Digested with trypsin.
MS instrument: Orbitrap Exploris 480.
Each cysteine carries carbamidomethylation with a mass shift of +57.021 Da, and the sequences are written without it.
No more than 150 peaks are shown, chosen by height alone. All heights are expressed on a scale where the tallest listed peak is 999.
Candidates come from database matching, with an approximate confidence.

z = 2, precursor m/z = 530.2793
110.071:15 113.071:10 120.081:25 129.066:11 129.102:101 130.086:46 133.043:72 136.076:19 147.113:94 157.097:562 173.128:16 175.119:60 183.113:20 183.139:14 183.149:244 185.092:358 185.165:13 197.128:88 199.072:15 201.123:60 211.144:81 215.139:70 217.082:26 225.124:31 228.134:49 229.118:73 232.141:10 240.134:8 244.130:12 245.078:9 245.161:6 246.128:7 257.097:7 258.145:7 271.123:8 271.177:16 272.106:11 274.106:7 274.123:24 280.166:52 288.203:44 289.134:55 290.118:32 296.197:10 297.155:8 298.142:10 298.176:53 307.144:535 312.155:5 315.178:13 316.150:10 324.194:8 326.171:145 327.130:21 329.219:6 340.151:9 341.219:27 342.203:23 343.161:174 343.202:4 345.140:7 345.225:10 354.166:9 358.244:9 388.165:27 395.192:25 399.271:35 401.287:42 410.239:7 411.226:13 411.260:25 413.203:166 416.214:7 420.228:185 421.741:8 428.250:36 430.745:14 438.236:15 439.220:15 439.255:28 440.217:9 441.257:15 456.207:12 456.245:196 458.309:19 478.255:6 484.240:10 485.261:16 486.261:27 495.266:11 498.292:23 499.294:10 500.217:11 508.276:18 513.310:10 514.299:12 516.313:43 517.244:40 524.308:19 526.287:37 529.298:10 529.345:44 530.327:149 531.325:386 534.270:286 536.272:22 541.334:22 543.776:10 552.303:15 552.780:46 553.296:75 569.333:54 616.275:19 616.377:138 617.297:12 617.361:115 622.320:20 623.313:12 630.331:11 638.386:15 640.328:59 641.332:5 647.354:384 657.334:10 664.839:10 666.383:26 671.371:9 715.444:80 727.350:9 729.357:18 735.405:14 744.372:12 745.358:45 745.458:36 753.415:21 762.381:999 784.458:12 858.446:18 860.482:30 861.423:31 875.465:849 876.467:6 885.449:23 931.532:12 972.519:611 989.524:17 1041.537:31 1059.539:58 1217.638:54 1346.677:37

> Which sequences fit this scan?
  SPLDINICK | near certain

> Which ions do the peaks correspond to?
  129.10 y1-H2O
  130.09 y1-NH3
  133.04 immonium C(cam)
  147.11 y1
  157.10 a2
  183.15 int. PL-CO
  185.09 b2
  201.12 int. LD-CO
  211.14 int. PL
  228.13 int. IN
  229.12 int. LD
  246.13 int. IC-CO
  274.12 int. IC
  280.17 b3-H2O
  289.13 y2-H2O
  290.12 y2-NH3
  298.18 b3
  307.14 y2
  326.17 int. PLD
  341.22 int. INI
  342.20 int. LDI
  343.16 int. DIN
  388.17 int. NIC
  395.19 b4-H2O
  413.20 b4
  420.23 y3
  438.24 y7++
  439.26 int. PLDI
  456.25 int. LDIN
  498.29 a5
  499.29 a5 M+1
  508.28 b5-H2O
  517.24 y4-NH3
  526.29 b5
  534.27 y4
  553.30 int. PLDIN
  622.32 b6-H2O
  630.33 y5-NH3
  640.33 b6
  641.33 b6 M+1
  647.35 y5
  666.38 int. PLDINI
  735.41 b7-H2O
  744.37 y6-H2O
  745.36 y6-NH3
  753.42 b7
  762.38 y6
  858.45 y7-NH3
  875.47 y7
  876.47 y7 M+1
  972.52 y8

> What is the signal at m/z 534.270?
Peak m/z 534.270 -> y4: the last 4 residues (NICK), charge 1+.